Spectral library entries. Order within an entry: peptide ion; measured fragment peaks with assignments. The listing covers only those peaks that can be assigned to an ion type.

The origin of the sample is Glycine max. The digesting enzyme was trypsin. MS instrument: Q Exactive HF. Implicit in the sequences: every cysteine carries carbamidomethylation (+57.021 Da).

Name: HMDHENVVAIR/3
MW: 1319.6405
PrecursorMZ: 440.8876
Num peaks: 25
102.056 40 immonium E
104.054 6 immonium M
110.072 100 immonium H
112.087 3 immonium R-NH3
158.092 10 y1-NH3+
175.119 49 y1+
261.100 17 b4++
269.106 10 b2+
271.177 8 y2-NH3+
284.196 3 VAI internal
288.201 9 y2+
325.620 14 b5++
342.214 5 y3-NH3+
359.240 28 y3+
366.120 10 b3-H2O+
374.132 6 b6-NH3++
382.642 26 b6++
384.133 13 b3+
458.308 37 y4+
493.197 6 a4+
521.195 14 b4+
557.376 12 y5+
650.234 5 b5+
671.421 16 y6+
800.457 5 y7+
How sure: confident, 99%